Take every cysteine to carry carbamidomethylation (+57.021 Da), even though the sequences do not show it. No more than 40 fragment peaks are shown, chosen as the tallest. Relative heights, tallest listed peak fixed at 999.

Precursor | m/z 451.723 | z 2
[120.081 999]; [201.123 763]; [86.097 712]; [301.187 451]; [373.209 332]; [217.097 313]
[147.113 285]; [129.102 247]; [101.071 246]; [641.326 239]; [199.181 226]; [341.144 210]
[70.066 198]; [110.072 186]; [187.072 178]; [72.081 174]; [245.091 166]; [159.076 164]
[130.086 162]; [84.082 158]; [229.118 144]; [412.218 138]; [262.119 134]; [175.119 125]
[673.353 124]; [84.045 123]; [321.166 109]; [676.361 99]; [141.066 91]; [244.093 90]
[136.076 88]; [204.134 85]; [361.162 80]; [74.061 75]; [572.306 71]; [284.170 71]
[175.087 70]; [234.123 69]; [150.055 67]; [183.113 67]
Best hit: FNPDQPGK
ID confidence: 98%
Mods: none
Calculated mass: 901.4294 Da
Intensity explained: 48%
Bond coverage: 4 of 7
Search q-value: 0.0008
Source protein: Calponin-homology (CH) domain-containing protein (fln-2, D0VWL6)
Position in protein: 3187-3194
Species: Caenorhabditis elegans
Precursor neutral mass: 901.431 Da
Peak labels:
- immonium F, 120.081
- y3, 301.187
- y1, 147.113
- y1-H2O, 129.102
- immonium Q, 101.071
- y6, 641.326
- internal PDQ, 341.144
- immonium P, 70.066
- b2-NH3, 245.091
- y1-NH3, 130.086
- immonium K-NH3, 84.082
- y4-NH3, 412.218
- b2, 262.119
- immonium Q-NH3, 84.045
- y6(2+), 321.166
- y2, 204.134
- a2, 234.123

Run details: The study covers Caenorhabditis elegans and Homo sapiens. Proteolysis was carried out with trypsin. For these measurements the instrument was Q Exactive HF and fragmentation was done by HCD.